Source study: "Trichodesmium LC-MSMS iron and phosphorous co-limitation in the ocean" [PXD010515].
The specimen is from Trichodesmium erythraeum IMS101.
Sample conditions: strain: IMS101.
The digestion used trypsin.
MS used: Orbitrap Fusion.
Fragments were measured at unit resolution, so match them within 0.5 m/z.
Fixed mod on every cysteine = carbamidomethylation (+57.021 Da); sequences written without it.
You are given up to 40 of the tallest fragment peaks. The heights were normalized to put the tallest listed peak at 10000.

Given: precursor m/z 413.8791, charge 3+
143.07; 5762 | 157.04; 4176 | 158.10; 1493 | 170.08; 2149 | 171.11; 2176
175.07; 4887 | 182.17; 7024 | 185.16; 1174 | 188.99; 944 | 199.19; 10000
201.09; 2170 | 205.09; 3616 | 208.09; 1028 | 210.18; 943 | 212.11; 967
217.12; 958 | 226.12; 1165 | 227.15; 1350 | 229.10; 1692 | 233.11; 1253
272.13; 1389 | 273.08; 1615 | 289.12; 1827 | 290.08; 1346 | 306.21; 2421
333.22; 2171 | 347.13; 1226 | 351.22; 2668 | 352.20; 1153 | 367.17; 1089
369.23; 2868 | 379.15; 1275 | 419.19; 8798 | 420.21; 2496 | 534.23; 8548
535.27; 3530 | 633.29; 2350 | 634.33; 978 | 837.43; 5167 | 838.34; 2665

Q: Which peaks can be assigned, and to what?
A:
175.07,y(1)+
306.21,y(2)+
419.19,y(3)+
210.18,y(3)++
534.23,y(4)+
633.29,y(5)+
837.43,y(7)+
171.11,b(2)+
272.13,b(3)+
157.04,y(1)-H2O+
289.12,y(2)-NH3+
143.07,a(2)+
420.21,y(3)+ M+1
634.33,y(5)+ M+1
838.34,y(7)+ M+1

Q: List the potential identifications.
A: GITMGFVDLMR
Conf.: firm, 99%

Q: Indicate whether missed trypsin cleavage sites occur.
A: No missed cleavages.

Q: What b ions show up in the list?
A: b2 and b3.